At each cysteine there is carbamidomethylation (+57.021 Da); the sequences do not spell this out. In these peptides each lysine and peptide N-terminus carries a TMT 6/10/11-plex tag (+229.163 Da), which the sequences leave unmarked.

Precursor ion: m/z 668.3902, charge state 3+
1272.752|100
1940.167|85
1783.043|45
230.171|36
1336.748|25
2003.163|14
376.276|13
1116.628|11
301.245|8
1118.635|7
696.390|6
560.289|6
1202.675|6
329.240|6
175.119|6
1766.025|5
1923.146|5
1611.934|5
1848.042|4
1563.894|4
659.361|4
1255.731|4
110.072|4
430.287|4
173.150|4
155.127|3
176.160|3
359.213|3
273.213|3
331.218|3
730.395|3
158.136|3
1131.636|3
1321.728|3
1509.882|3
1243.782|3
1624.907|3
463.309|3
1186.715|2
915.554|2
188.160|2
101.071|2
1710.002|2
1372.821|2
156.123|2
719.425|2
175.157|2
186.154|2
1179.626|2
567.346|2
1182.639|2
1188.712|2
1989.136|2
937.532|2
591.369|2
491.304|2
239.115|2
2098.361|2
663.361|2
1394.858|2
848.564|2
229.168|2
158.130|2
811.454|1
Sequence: VTHELQAM(+15.99)KDK (prob. 0.90)
Mods: oxidation on M8; Molecular formula: C79[13C]12H154N19[15N]3O25S; Monoisotopic mass: 2002.1490 Da; Intensity explained: 22%; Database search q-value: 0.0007; Source protein: 26S proteasome regulatory subunit 6A (PSMC3, P17980); Protein positions: 62-72; Measured neutral mass: 2002.149 Da; Order not shown by the fragments: L5-Q6, A7-M8
What each peak is: 376.276 y1; 491.304 y2; 848.564 y3; 329.240 b1; 430.287 b2; 567.346 b3; 696.390 b4; 937.532 b6; 1243.782 y7-CH4SO; 1372.821 y8-CH4SO; 1509.882 y9-CH4SO; 1563.894 b10-CH4SO; 301.245 a1; 2003.163 precursor; 101.071 Imm-Q; 110.072 Imm-H; 230.171 tag ion

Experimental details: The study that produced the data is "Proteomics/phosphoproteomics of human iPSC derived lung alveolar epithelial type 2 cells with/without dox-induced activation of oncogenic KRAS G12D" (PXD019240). Sample species: Homo sapiens. Experimental condition: strain: iPSC line with NKX2-1 GFP and SFTPC tdTomato reporters; material: iPSC-derived alveolar epithelial type 2 cells; genotype: doxycycline-inducible KRAS G12D in AAVS1; extract: whole proteome; tmt mix: doxycycline vs vehicle. Enzyme used for proteolysis: trypsin. The instrument in this experiment was Q Exactive HF-X. The peak lists were processed by MaxQuant, which moves fragments of known charge to their 1+ m/z.